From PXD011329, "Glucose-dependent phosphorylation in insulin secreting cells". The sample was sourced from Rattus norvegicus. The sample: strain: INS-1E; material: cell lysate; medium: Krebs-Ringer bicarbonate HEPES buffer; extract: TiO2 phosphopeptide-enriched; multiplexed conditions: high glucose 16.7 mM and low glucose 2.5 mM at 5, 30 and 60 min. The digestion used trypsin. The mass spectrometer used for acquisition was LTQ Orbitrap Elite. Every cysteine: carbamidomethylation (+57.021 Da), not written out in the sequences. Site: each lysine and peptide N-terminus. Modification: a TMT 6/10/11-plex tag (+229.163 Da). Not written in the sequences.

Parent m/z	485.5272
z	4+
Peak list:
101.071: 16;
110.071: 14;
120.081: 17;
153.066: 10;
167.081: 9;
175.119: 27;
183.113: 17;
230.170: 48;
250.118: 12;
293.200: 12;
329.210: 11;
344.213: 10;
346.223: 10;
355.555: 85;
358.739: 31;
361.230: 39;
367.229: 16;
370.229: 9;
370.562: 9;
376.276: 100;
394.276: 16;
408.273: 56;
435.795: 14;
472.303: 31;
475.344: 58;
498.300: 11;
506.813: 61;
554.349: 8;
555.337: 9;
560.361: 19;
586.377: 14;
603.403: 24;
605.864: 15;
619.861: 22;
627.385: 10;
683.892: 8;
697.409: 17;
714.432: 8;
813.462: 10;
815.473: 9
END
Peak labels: 376.28 = y1; 475.34 = y2; 603.40 = y3; 358.74 = b2²⁺; 408.27 = b3²⁺; 472.30 = b4²⁺; 586.38 = y3-NH3; 714.43 = y4-H2O; 506.81 = b5-H3PO4²⁺; 555.34 = b6-H3PO4²⁺; 619.86 = b7-H3PO4²⁺; 683.89 = b8-H3PO4²⁺; 101.07 = Q immonium; 230.17 = intact tag
Call: KEVQS(+79.97)PEQVK
Probability: 0.99
Mods: phosphorylation on S5 | Chemical formula: C74[13C]12H147N17[15N]3O27P | Monoisotopic mass: 1938.0796 Da | Precursor error: +0.1 ppm | Precursor neutral mass: 1938.080 Da | Stretches of unproven order: K1-E2, S5-E7